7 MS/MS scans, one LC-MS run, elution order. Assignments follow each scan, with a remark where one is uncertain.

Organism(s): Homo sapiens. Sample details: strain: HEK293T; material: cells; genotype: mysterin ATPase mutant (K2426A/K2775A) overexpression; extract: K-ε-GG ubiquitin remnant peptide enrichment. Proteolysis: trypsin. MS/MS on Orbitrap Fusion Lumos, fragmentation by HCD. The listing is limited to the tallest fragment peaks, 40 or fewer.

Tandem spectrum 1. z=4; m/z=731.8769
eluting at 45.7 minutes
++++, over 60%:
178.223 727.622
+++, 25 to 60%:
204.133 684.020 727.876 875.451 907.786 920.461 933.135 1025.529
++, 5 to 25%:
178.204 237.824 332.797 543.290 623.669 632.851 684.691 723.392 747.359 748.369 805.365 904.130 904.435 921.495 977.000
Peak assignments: y2 +GK = 204.133; y7 = 805.365; y12^2 = 748.369; y15^2 +SEK = 920.461; y16^2 +L = 977.000; y17^2 +P = 1025.529; y17^3 = 684.020; b7 = 747.359; b8 +K = 875.451; b10^2 +PL = 543.290; b23^3 = 907.786; precursor-NH3^4 = 727.622; precursor-NH3^4 13C = 727.876
Ranked matches:
1) KSDLDTSKPLSEKPITHK(gg)VEEEDGK [moderate]
2) KSDLDTSKPLSEK(gg)PITHKVEEEDGK [very weak]
The fragments leave the site open.
Source protein: Solute carrier family 12 member 2 (SLC12A2, P55011)

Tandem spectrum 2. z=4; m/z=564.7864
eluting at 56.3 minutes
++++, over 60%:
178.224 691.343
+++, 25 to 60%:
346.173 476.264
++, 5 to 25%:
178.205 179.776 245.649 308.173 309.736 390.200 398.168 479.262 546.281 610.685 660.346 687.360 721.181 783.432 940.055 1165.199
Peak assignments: y4 = 479.262; y6 +PD = 691.343; y6^2 = 346.173; b3 +IGH = 308.173; b5 +PA = 476.264; b7 +PN = 687.360; b12^2 = 660.346; internal PDGQ = 398.168
Ranked matches:
1) IGHPAPNFK(gg)ATAVM(ox)PDGQFK [strong]
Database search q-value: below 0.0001; Source protein: Peroxiredoxin-1 (PRDX1, Q06830)

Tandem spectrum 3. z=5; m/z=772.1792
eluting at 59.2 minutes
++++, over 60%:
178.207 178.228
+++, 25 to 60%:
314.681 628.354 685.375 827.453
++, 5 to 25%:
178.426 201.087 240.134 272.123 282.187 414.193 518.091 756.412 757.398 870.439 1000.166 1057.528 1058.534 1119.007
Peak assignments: y5 = 628.354; y5^2 = 314.681; y6 +G = 685.375; y7 +A = 756.412; y8 +A = 827.453; y29^3 = 1000.166; y31^3 +AT = 1057.528; b2 +AE = 201.087; b3 +A = 272.123; internal PAA = 240.134
Ranked matches:
1) AEAAAAAMATPARPGEAEDAAERPLQDEPAAAAGPGK(gg)GR [weak]

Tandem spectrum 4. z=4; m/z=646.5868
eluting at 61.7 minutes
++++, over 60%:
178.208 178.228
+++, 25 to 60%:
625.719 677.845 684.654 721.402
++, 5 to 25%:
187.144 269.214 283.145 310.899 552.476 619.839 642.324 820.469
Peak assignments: y6 = 721.402; y7 +V = 820.469; y11^2 = 642.324; y12^2 +A = 677.845; a2 = 283.145
Ranked matches:
1) YFQHLLGK(gg)QADNPHVALYQAR [weak]

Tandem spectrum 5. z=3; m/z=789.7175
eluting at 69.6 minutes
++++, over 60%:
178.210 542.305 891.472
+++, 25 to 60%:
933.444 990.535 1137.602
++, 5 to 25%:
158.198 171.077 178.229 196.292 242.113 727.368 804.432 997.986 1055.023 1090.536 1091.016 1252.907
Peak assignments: y5 = 542.305; y7 +YV = 804.432; y8 +S = 891.472; y9 +V = 990.535; y10 +F = 1137.602; y16^2 = 933.444; b2-H2O = 171.077; b3-H2O = 242.113
Ranked matches:
1) TSAK(gg)EEDAFHFVSYVPVNGR [strong]
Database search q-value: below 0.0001; Source protein: Ubiquitin carboxyl-terminal hydrolase isozyme L5 (UCHL5, Q9Y5K5)

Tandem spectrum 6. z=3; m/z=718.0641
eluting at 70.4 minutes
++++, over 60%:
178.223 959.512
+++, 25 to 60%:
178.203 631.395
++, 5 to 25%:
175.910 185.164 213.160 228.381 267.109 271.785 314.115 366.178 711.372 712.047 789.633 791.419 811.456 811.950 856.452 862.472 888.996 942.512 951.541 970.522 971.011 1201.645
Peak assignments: y5 = 631.395; y6 +C(cam) = 791.419; y7 +A = 862.472; y8 +P = 959.512; y9 +K(gg) = 1201.645; y13^2 = 856.452; y15^2 +VE = 970.522; b2 +IV = 213.160; b8 = 951.541; a2 = 185.164; precursor-H2O^3 = 712.047; internal EH = 267.109; internal VEH = 366.178
Ranked matches:
1) IVVEHIIM(ox)K(gg)PAC(cam)PLFVR [strong]
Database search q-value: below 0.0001; Source protein: Transmembrane protein 33 (TMEM33, P57088)

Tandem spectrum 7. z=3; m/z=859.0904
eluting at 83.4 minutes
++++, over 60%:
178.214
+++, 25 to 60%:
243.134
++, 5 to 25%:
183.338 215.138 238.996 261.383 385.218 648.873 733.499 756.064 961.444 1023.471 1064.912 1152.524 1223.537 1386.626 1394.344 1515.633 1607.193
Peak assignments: y8 = 1023.471; y9 +E = 1152.524; y10 +A = 1223.537; y11 +Y = 1386.626; y12 +E = 1515.633; b2 +LE = 243.134; y3-H2O = 385.218; a2 = 215.138
Ranked matches:
1) LELSVLYK(gg)EYAEDDNIYQQK [strong]
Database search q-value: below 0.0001; Source protein: Ubiquitin thioesterase OTUB1 (OTUB1, Q96FW1)